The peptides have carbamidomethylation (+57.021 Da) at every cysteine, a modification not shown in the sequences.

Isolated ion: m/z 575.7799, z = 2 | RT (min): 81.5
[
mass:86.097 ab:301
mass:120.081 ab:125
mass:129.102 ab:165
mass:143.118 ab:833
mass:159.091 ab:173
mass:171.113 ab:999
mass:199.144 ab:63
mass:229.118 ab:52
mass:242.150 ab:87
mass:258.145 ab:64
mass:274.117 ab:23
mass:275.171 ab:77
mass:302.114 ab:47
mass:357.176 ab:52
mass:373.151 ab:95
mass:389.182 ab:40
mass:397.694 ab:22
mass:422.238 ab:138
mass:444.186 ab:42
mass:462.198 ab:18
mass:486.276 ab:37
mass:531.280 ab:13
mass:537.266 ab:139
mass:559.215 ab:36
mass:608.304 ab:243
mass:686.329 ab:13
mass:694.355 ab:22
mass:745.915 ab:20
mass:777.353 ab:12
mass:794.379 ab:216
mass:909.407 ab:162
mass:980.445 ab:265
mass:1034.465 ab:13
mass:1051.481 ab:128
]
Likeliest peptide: VAADWADFQK
Confidence: firm, 99%
Mods: none
Elemental formula: C53H75N13O16
Precursor mass error: -0.2 ppm
Matched intensity: 88%
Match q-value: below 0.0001
Protein match: SXP/RAL-2 family protein Ani s 5-like cation-binding domain-containing protein (srlf-1, Q17698)
Protein positions: 72-81
Observed mass: 1149.545 Da
Order taken from the database: Q9-K10
Peak labels:
* 120.081 = Imm-F
* 129.102 = y1-H2O
* 143.118 = a2
* 159.091 = Imm-W
* 171.113 = b2
* 242.150 = b3
* 258.145 = y2-NH3
* 274.117 = int. DW-CO
* 275.171 = y2
* 302.114 = int. DW
* 357.176 = b4
* 373.151 = int. ADW
* 389.182 = y6-NH3++
* 397.694 = y6++
* 422.238 = y3
* 444.186 = int. AADW
* 462.198 = int. ADFQ
* 537.266 = y4
* 608.304 = y5
* 777.353 = y6-NH3
* 794.379 = y6
* 909.407 = y7
* 980.445 = y8
* 1034.465 = y9-NH3
* 1051.481 = y9

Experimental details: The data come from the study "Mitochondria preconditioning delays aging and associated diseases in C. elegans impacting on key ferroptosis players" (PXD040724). The origin of the sample is Caenorhabditis elegans. About 4000 worms per sample lysed with a TissueLyser II, in-solution tryptic digestion, micro-SPE clean-up, LC-MS/MS on a Q Exactive. The sample: material: whole worms; extract: tryptic digest of worm lysate. Peptides were produced with trypsin as the protease. Mass spectrometer: Q Exactive.